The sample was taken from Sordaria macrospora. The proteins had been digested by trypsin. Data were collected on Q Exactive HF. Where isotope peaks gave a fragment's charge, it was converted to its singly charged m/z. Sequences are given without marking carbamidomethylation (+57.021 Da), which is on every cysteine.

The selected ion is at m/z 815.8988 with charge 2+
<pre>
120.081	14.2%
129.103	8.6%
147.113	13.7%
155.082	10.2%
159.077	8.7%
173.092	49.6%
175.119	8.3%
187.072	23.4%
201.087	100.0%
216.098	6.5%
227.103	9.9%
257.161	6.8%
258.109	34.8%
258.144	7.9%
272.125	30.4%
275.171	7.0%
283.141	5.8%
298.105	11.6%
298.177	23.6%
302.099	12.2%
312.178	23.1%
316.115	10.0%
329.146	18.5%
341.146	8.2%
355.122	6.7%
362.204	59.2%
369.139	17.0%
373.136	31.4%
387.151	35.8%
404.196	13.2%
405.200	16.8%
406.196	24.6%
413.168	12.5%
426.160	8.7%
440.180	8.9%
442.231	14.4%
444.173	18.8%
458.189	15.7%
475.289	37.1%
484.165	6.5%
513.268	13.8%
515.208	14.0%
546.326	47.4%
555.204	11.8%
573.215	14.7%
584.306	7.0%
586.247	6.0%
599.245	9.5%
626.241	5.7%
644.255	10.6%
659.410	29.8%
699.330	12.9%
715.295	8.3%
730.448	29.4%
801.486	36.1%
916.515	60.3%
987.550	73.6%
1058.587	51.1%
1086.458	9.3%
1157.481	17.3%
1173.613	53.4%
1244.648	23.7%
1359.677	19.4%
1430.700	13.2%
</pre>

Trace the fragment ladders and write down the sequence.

The neutral mass is 1629.783 Da for the 2+ precursor at m/z 815.8988.

The y series is read from the C-terminus and starts from water plus a proton (19.018):
y1 147.113: +128.095 = K
y2 275.171: +128.058 = Q
y3 362.204: +87.033 = S
y4 475.289: +113.085 = L/I
y5 546.326: +71.037 = A
y6 659.410: +113.084 = L/I
y7 730.448: +71.038 = A
y8 801.486: +71.038 = A
y9 916.515: +115.029 = D
y10 987.550: +71.035 = A
y11 1058.587: +71.037 = A
y12 1173.613: +115.026 = D
y13 1244.648: +71.035 = A
y14 1359.677: +115.029 = D
Gap between the last y ion and the whole peptide (MH+): 271.11 = a gap that fits D + R (order open)

b ladder as read from the N-terminus, with a proton (1.007) as the base:
b2 201.087: +200.080 = a gap that fits A + E (order open)
b3 272.125: +71.038 = A
b4 387.151: +115.026 = D
b5 458.189: +71.038 = A
b6 573.215: +115.026 = D
b7 644.255: +71.040 = A
b8 715.295: +71.040 = A

These steps get as far as {200.080}ADADAADAALALSQK, leaving the gaps open. Each L may be isoleucine.

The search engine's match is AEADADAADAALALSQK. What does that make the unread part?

Gap 200.080 -> AE (200.080)
The peptide's calculated mass is 1629.785 Da.

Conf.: secure, 99%
What each peak is:
m/z 147.113: y1
m/z 275.171: y2
m/z 362.204: y3
m/z 475.289: y4
m/z 546.326: y5
m/z 659.410: y6
m/z 730.448: y7
m/z 801.486: y8
m/z 916.515: y9
m/z 987.550: y10
m/z 1058.587: y11
m/z 1173.613: y12
m/z 1244.648: y13
m/z 1359.677: y14
m/z 201.087: b2
m/z 272.125: b3
m/z 387.151: b4
m/z 458.189: b5
m/z 573.215: b6
m/z 644.255: b7
m/z 715.295: b8
m/z 129.103: y1-H2O
m/z 257.161: y2-H2O
m/z 258.144: y2-NH3
m/z 369.139: b4-H2O
m/z 440.180: b5-H2O
m/z 555.204: b6-H2O
m/z 626.241: b7-H2O
m/z 173.092: a2
m/z 159.077: internal-AD-CO
m/z 187.072: internal-AD
m/z 216.098: internal-SQ
m/z 258.109: internal-ADA
m/z 298.105: internal-EAD-H2O
m/z 302.099: internal-DAD
m/z 316.115: internal-EAD
m/z 329.146: internal-ADAA
m/z 373.136: internal-ADAD